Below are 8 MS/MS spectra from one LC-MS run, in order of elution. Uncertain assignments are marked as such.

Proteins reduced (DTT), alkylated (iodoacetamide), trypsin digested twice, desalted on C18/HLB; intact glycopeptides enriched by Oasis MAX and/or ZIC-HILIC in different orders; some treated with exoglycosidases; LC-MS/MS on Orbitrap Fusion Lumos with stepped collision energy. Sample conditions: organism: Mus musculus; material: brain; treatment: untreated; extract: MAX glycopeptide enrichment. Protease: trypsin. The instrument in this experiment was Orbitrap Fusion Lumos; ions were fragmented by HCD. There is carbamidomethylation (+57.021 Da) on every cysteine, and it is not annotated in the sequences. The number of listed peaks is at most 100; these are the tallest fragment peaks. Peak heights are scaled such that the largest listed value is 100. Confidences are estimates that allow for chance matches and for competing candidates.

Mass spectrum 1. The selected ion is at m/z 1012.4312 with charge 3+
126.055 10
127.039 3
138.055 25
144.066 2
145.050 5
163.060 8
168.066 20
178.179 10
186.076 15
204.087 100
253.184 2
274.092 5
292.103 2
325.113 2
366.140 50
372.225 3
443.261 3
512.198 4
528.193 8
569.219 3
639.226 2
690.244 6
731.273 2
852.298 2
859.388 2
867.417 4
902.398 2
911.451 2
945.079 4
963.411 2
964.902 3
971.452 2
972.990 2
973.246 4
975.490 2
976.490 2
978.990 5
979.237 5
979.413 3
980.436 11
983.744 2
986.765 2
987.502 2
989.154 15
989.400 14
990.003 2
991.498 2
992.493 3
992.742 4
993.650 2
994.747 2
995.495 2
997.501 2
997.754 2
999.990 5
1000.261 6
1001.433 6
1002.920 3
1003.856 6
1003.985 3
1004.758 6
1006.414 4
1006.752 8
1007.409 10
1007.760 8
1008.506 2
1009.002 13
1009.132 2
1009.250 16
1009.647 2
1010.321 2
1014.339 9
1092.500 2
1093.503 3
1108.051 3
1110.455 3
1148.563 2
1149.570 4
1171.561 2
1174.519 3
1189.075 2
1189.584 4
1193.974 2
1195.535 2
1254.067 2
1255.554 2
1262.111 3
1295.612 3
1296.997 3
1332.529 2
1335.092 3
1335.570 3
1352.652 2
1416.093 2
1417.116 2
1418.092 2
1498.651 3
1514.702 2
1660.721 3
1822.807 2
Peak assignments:
372.225: y4
443.261: y5
1110.455: y20 2+
1174.519: y21 2+
1417.116: y25 2+
945.079: y25 3+
1296.997: b22 2+
1332.529: b23 2+
1006.414: p-H2O 3+
1006.752: p-NH3 3+
Match: SDEENLKEECSSTESTQQEHEDAPGAK
Match confidence: low

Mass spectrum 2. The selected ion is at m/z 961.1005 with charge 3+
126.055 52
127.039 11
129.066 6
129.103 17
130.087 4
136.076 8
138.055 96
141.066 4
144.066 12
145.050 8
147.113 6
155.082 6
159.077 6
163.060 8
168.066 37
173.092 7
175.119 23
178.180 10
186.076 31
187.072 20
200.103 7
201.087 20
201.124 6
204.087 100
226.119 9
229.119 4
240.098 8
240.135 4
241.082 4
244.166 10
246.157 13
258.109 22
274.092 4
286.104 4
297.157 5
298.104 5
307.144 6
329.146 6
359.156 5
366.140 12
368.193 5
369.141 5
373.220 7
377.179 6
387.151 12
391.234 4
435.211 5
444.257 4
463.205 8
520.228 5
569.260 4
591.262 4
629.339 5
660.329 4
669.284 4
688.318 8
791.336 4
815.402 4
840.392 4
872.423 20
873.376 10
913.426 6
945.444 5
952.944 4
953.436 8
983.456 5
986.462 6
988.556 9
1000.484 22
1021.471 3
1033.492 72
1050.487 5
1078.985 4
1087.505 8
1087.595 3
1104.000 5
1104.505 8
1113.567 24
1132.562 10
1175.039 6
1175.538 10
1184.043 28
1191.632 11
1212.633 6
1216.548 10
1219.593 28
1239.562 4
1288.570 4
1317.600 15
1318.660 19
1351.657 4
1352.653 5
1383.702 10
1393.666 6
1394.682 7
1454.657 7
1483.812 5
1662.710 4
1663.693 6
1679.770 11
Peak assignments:
175.119: y1
377.179: y3
873.376: y7
986.462: y8
1087.505: y9
1216.548: y10
1317.600: y11
1454.657: y12
1679.770: y14
840.392: y14 2+
952.944: y17 2+
1021.471: y18 2+
1184.043: y23 2+
187.072: b2
258.109: b3
387.151: b4
669.284: b7
1175.039: y23-H2O 2+
1175.538: y23-NH3 2+
1239.562: y24-NH3 2+
240.098: b3-H2O
369.141: b4-H2O
159.077: a2
359.156: a4
226.119: GPA internal
297.157: APQ internal
329.146: AEQ internal
463.205: PGGGGH internal
136.076: imm(Y)
Match: GEAEQPGGGGHGPAPQHTETLGFYESDR
Match confidence: very high
Precursor error: +3.4 ppm
Order not fixed by the main ion series: G1-E2, P6-G7, G12-A14, P15-Q16, G22-E25, S26-D27
Apparently also in the isolation window: EVYM(ox)GNVIQGGEGQAPTR/2 at m/z 961.46, with b2 229.119, y3 373.220, y4 444.257, y6 629.339, y8 815.402, y9 872.423, y10 1000.484, b9 1050.487, y11 1113.567, y12 1212.633, y14 1383.702

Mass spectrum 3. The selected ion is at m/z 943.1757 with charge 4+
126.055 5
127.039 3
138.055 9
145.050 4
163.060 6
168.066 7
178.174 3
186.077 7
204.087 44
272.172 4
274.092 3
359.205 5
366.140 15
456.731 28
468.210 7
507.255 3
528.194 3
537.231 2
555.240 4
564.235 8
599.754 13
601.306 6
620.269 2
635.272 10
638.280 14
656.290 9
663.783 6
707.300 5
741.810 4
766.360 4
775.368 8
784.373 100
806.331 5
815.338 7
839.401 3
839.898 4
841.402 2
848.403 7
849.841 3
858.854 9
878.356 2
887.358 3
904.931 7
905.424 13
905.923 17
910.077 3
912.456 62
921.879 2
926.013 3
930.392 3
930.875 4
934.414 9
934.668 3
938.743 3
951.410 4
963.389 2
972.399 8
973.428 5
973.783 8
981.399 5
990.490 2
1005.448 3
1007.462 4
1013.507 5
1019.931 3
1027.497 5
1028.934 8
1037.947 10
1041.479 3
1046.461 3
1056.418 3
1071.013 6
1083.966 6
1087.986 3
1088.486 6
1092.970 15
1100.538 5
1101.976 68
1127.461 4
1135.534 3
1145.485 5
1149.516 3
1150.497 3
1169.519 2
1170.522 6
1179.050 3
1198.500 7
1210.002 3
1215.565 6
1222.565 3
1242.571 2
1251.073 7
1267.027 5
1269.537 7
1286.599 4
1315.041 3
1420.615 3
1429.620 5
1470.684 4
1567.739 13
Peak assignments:
272.172: y2
359.205: y3
601.306: y5
912.456: y8
456.731: y8 2+
1013.507: y9
507.255: y9 2+
1100.538: y10
1215.565: y11
1286.599: y12
1470.684: y14
1567.739: y15
784.373: y15 2+
848.403: y16 2+
1027.497: y20 2+
1071.013: y21 2+
1135.534: y22 2+
1179.050: y23 2+
1222.565: y24 2+
1251.073: y25 2+
1056.418: b11
1127.461: b12
564.235: b12 2+
1198.500: b13
599.754: b13 2+
1269.537: b14
635.272: b14 2+
663.783: b15 2+
707.300: b16 2+
815.338: b18 2+
858.854: b19 2+
887.358: b20 2+
930.875: b21 2+
981.399: b22 2+
1037.947: b23 2+
1101.976: b24 2+
1150.497: b25 2+
1429.620: b31 2+
775.368: y15-H2O 2+
839.401: y16-H2O 2+
1242.571: y25-NH3 2+
741.810: b17-H2O 2+
806.331: b18-H2O 2+
849.841: b19-H2O 2+
878.356: b20-H2O 2+
921.879: b21-H2O 2+
972.399: b22-H2O 2+
1028.934: b23-H2O 2+
1092.970: b24-H2O 2+
1420.615: b31-H2O 2+
468.210: PPSAD internal
555.240: PPSADS internal
839.898: y16-H2O 2+ isotope
Match: EGAHTSGASEEAAAGSSESGSTLQPPSADSTPDVNQSPR
Match confidence: very high
Precursor error: +4.1 ppm
Order not fixed by the main ion series: E1-E11, P26-S27, P32-V34, N35-Q36, P38-R39

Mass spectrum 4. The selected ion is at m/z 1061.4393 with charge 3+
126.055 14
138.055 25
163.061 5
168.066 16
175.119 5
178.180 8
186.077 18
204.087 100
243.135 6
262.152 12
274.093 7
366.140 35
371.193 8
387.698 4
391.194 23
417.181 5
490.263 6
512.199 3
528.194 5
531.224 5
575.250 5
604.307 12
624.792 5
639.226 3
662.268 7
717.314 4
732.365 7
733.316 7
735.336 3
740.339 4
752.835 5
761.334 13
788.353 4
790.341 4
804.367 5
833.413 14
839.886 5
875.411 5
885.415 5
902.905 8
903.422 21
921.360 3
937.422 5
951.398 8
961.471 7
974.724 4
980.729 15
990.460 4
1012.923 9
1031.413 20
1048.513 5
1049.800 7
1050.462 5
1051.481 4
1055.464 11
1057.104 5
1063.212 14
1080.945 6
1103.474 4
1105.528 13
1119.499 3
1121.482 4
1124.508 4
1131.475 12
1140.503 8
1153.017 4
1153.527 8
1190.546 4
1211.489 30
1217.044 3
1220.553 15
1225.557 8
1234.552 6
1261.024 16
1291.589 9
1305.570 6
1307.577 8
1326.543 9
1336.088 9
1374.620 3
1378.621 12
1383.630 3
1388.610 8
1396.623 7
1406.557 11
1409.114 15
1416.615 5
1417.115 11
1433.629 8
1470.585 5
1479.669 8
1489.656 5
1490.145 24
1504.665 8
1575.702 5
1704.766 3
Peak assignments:
175.119: y1
387.698: y7 2+
624.792: y12 2+
951.398: y18 2+
1031.413: y19 2+
1080.945: y20 2+
1131.475: y21 2+
1211.489: y22 2+
1261.024: y23 2+
1326.543: y24 2+
1406.557: y25 2+
1470.585: y26 2+
980.729: y26 3+
243.135: b2
371.193: b3
531.224: b4
662.268: b5
761.334: b6
921.360: b7
1121.482: b9
1103.474: b9-H2O
Match: LEQCMVCTVCGDCTGYGASCVSSGRPDR
Match confidence: high
Precursor error: +4.6 ppm
Order not fixed by the main ion series: L1-E2, G11-Y16, G17-V21, S22-D27

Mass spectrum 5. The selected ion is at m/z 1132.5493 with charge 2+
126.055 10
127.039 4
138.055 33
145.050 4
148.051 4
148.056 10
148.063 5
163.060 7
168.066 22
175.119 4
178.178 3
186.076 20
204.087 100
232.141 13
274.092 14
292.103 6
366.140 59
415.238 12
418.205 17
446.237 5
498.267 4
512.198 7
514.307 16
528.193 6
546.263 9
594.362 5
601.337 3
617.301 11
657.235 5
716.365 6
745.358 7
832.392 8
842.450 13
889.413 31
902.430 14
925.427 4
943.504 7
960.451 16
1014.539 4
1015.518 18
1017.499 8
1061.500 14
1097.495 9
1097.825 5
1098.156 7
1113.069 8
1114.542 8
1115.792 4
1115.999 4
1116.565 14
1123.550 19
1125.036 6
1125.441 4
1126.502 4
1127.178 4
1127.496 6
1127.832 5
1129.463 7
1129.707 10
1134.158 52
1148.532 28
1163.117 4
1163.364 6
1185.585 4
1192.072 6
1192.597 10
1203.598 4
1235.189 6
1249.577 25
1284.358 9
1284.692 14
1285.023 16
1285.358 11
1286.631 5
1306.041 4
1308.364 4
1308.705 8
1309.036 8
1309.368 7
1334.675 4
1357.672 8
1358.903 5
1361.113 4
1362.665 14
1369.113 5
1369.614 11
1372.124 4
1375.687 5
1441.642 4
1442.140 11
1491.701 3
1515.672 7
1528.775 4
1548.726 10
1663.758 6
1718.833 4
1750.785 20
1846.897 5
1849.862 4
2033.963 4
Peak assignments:
175.119: y1
232.141: y2
418.205: y4
546.263: y5
617.301: y6
745.358: y7
832.392: y8
889.413: y9
960.451: y10
1061.500: y11
1148.532: y12
1249.577: y13
1362.665: y14
1491.701: y15
1548.726: y16
1663.758: y17
1750.785: y18
1849.862: y19
925.427: y19 2+
2033.963: y21
1017.499: y21 2+
415.238: b4
514.307: b5
601.337: b6
716.365: b7
902.430: b9
1015.518: b10
1116.565: b11
1203.598: b12
1375.687: b14
1718.833: b18
1846.897: b19
1185.585: b12-H2O
1286.631: b13-H2O
1357.672: b14-H2O
1123.550: p-H2O 2+
Match: MVLAVSDGELTSTAGSQAQGEGR
Match confidence: very high
Precursor error: +4.0 ppm
Order not fixed by the main ion series: M1-V2, L3-A4, G20-E21

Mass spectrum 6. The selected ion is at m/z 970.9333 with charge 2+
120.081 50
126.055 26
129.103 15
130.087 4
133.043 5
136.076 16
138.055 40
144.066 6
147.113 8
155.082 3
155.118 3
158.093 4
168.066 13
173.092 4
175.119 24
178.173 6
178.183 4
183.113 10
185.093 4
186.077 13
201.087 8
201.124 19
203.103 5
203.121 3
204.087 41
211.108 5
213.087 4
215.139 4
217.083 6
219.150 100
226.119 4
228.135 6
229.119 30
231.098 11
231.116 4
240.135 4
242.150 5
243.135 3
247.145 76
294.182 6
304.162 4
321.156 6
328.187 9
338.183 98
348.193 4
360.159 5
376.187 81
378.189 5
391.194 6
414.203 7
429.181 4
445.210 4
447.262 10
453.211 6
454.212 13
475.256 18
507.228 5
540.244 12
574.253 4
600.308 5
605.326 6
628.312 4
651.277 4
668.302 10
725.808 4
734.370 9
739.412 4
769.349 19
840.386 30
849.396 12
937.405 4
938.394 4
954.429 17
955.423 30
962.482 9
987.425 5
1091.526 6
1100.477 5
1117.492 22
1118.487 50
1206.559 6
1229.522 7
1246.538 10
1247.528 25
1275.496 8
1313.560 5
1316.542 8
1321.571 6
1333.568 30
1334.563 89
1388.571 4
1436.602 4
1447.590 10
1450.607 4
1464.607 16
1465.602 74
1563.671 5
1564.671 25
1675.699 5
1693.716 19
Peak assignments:
147.113: y1
294.182: y2
454.212: y3
1313.560: y10
1450.607: y11
725.808: y11 2+
231.098: b2
628.312: b5
1275.496: b10
1388.571: b11
129.103: y1-H2O
130.087: y1-NH3
213.087: b2-H2O
203.103: a2
120.081: imm(F)
133.043: imm(C(cam))
Match: TELFHCENEDLVCFK
Match confidence: high
Precursor error: +3.9 ppm
Order not fixed by the main ion series: T1-E2, L3-F4, C6-D10
Apparently also in the isolation window: FVEVMSEYNATQSDYR/2 at m/z 969.94, with y1 175.119, b2 247.145, y2 338.183, b3 376.187, y3 453.211, b4 475.256, y4 540.244, y5 668.302, y6 769.349, y7 840.386, y8 954.429, y9 1117.492, y10 1246.538, y11 1333.568, y12 1464.607, y13 1563.671

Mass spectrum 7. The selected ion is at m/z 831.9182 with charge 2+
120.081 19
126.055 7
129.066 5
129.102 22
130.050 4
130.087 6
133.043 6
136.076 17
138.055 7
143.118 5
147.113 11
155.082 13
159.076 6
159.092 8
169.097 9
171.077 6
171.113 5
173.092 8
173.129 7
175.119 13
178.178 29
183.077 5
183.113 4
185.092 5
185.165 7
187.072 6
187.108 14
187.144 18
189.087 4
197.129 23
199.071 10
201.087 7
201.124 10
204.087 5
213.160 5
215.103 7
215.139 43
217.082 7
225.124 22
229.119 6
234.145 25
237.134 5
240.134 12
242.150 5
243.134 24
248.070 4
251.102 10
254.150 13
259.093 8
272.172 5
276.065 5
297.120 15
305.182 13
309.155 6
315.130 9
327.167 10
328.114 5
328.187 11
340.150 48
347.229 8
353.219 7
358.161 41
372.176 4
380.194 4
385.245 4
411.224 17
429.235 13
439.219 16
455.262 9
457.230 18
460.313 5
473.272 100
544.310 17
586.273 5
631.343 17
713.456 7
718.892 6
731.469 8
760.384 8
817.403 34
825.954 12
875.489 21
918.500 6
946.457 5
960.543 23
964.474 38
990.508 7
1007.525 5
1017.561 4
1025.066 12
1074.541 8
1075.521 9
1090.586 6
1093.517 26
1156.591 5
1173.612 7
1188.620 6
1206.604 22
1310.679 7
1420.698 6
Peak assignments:
147.113: y1
234.145: y2
305.182: y3
473.272: y5
544.310: y6
631.343: y7
760.384: y8
817.403: y9
964.474: y10
1093.517: y11
1206.604: y12
1420.698: y14
243.134: b2
358.161: b3
457.230: b4
129.102: y1-H2O
130.087: y1-NH3
455.262: y5-H2O
946.457: y10-H2O
225.124: b2-H2O
340.150: b3-H2O
439.219: b4-H2O
215.139: a2
429.235: a4
159.076: SA internal
169.097: AP internal
185.165: VL-CO internal
187.072: GE internal
187.108: DV-CO internal
189.087: ES-CO internal
199.071: ES-H2O internal
201.124: ID-CO internal
213.160: VL internal
215.103: DV internal
217.082: ES internal
229.119: ID internal
240.134: APA internal
327.167: SAPA internal
328.187: IDV internal
120.081: imm(F)
Match: EIDVLEFGESAPAASK
Match confidence: very high
Precursor error: +4.2 ppm
Order not fixed by the main ion series: E1-I2, P12-A13

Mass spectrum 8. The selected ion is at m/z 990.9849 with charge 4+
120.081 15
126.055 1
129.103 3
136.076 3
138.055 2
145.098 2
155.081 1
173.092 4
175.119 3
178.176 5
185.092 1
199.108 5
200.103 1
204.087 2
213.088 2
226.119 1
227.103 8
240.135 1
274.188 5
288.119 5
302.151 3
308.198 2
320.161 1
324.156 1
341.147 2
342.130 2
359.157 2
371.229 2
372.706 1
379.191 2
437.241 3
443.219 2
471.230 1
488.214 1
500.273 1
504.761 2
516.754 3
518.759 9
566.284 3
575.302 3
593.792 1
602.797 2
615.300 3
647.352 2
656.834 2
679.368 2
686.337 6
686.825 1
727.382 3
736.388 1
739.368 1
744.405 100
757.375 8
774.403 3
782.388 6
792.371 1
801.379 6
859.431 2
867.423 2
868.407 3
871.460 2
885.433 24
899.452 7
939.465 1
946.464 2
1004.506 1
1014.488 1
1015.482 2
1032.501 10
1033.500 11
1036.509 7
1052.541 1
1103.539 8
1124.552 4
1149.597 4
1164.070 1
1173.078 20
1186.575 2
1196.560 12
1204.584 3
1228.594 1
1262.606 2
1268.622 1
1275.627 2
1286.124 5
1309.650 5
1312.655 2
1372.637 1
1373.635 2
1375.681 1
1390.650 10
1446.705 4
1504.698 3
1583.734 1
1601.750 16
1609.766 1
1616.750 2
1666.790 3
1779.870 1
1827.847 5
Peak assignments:
175.119: y1
274.188: y2
647.352: y5
744.405: y6
372.706: y6 2+
859.431: y7
946.464: y8
1033.500: y9
1196.560: y10
1309.650: y11
1446.705: y12
1609.766: y13
1666.790: y14
1779.870: y15
1124.552: y19 2+
1173.078: y20 2+
782.388: y20 3+
1286.124: y22 2+
371.229: b3
500.273: b4
615.300: b5
686.337: b6
757.375: b7
379.191: b7 2+
885.433: b8
443.219: b8 2+
1032.501: b9
516.754: b9 2+
1103.539: b10
1204.584: b11
602.797: b11 2+
1275.627: b12
1390.650: b13
1616.750: b15
727.382: y6-NH3
1164.070: y20-H2O 2+
1228.594: y21-H2O 2+
240.135: b2-H2O
739.368: b7-H2O
867.423: b8-H2O
868.407: b8-NH3
1014.488: b9-H2O
1015.482: b9-NH3
1186.575: b11-H2O
593.792: b11-H2O 2+
1372.637: b13-H2O
1373.635: b13-NH3
686.825: b13-H2O 2+
1004.506: a9
145.098: AT-CO internal
155.081: AT-H2O internal
173.092: AT internal
185.092: DP-CO internal
199.108: PE-CO internal
200.103: AQ internal
213.088: DP internal
227.103: PE internal
288.119: TAD internal
302.151: FAT-H2O internal
308.198: PPL internal
320.161: FAT internal
324.156: PEP internal
342.130: DPE internal
359.157: ATAD internal
437.241: EPPL internal
566.284: PPLEE internal
679.368: PPLEEL internal
120.081: imm(F)
136.076: imm(Y)
Match: KEIEDAAQFATADPEPPLEELGYHIYSSDPPFEVR
Match confidence: very high
Precursor error: +9.2 ppm
Order not fixed by the main ion series: K1-I3, P14-E15, P17-E20, P31-E33